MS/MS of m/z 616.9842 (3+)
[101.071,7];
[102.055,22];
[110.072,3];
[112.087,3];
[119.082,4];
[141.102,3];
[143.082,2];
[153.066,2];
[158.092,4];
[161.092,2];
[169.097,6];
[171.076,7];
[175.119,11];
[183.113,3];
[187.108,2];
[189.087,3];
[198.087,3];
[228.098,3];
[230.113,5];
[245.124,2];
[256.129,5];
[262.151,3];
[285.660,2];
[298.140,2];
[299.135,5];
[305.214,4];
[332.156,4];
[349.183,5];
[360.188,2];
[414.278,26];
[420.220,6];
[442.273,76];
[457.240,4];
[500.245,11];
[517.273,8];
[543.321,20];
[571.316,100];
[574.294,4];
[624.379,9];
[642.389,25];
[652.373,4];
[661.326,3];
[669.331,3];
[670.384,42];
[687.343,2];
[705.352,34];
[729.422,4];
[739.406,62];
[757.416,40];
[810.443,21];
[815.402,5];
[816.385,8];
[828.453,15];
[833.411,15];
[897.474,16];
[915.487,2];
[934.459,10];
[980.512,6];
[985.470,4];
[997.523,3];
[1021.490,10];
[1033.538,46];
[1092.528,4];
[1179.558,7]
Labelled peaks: {"y1": 175.119, "y2": 262.151, "y3": 349.183, "y4": 420.220, "y5": 517.273, "y7": 705.352, "y8": 833.411, "y9": 934.459, "y10": 1021.490, "y11": 1092.528, "y12": 1179.558, "b1": 442.273, "b2": 571.316, "b3": 670.384, "b4": 757.416, "b5": 828.453, "b6": 915.487, "y1-NH3": 158.092, "y2-NH3": 245.124, "y3-NH3": 332.156, "y5-NH3": 500.245, "y7-H2O": 687.343, "y8-H2O": 815.402, "y8-NH3": 816.385, "b3-H2O": 652.373, "b4-H2O": 739.406, "b5-H2O": 810.443, "b6-H2O": 897.474, "a1": 414.278, "a2": 543.321, "a3": 642.389, "a4": 729.422, "int. PA-CO": 141.102, "int. ST-CO": 161.092, "int. PA": 169.097, "int. ST-H2O": 171.076, "int. VS": 187.108, "int. ST": 189.087, "int. TQ": 230.113, "int. PAS": 256.129, "imm. Q": 101.071, "imm. E": 102.055, "imm. H": 110.072, "imm. R-NH3": 112.087, "intact tag": 305.214}
Suggested sequence: (+304.21)-HEVSASTQSTPASSR
Confidence in the match: 0.99
PTMs: a TMTpro tag on the N-terminus; Precursor mass error: +0.5 ppm; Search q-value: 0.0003; From protein: Spectrin beta chain, non-erythrocytic 1 (SPTBN1, Q01082); Residues: 2311-2325; Taxon: Homo sapiens; Measured neutral mass: 1847.931 Da

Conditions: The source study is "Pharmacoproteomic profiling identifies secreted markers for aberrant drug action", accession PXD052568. The sample analysed here came from Homo sapiens. Recorded for this sample: strain: HepaRG. The sample was digested using trypsin.